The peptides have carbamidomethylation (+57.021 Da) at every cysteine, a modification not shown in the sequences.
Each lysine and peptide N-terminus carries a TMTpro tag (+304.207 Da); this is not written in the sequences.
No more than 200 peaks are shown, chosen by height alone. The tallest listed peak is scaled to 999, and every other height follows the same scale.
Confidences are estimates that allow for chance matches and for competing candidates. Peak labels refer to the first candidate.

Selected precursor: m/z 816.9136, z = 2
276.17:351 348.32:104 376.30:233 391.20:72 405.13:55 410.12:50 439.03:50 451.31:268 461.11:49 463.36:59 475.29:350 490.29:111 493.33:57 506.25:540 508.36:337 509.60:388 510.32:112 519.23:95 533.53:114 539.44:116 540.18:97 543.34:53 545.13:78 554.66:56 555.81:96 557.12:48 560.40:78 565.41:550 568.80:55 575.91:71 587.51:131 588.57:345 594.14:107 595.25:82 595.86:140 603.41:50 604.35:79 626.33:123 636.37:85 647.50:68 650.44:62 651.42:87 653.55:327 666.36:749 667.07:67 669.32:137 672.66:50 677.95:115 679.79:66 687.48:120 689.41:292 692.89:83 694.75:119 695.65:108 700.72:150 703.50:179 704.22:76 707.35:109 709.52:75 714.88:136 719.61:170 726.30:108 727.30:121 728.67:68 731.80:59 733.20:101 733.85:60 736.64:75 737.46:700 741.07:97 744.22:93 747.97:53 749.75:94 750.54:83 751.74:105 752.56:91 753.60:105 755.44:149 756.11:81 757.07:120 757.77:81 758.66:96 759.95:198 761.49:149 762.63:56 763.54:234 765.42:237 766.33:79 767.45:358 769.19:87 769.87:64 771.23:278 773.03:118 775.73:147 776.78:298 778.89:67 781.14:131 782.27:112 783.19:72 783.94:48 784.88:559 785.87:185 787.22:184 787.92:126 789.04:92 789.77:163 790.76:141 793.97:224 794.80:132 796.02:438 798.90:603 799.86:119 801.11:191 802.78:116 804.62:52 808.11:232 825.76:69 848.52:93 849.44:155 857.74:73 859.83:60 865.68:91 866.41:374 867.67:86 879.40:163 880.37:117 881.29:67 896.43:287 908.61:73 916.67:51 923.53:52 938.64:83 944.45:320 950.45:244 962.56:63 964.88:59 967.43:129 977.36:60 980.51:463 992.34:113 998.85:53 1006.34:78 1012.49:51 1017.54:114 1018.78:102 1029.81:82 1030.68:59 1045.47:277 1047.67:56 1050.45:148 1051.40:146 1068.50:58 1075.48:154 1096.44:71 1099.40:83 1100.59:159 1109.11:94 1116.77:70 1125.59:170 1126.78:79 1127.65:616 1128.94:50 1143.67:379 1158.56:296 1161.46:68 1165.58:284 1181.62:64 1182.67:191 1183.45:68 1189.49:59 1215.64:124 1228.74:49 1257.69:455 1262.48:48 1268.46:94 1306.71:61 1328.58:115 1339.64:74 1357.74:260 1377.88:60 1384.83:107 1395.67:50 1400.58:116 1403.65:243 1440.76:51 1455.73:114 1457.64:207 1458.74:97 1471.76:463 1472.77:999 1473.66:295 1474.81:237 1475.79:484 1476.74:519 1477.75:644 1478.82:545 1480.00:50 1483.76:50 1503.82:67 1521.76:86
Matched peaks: y2 +TR (276.17); y3 +E (405.13); y4 +T (506.25); y7 +CYD (944.45); y8 +T (1045.47); y9 +I (1158.56); y10 +V (1257.69); b1 +A (376.30); b2 +V (475.29); b3 +I (588.57); b4 +T (689.41); b5 +C (849.44); b6 +Y (1012.49); b7 +D (1127.65); b8 +T (1228.74); b9 +E (1357.74); y5-18 (603.41); y5-17 (604.35); b9-18 (1339.64); b10-18 (1440.76); a1 (348.32); a3 (560.40); p-18(2+) (808.11)
Peptide candidates:
- AVITCYDTETR (confident)
PTMs: only the fixed ones | Formula: C63[13C]7H114N16[15N]2O24S | Mass error: -1.4 ppm | Cleavages seen: 9 of 10 | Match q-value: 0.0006 | Source protein: Kelch-like protein 11 (KLHL11, Q9NVR0) | Protein positions: 522-532 | Protein's organism: Homo sapiens | Observed mass: 1631.813 Da | Order not shown by the fragments: T10-R11

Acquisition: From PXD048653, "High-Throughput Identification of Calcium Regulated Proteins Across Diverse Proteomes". The sample under study is from Homo sapiens. Digest: trypsin. MS2 spectra: CID, acquired on Orbitrap Eclipse. Expect fragment mass errors of up to 0.5 m/z.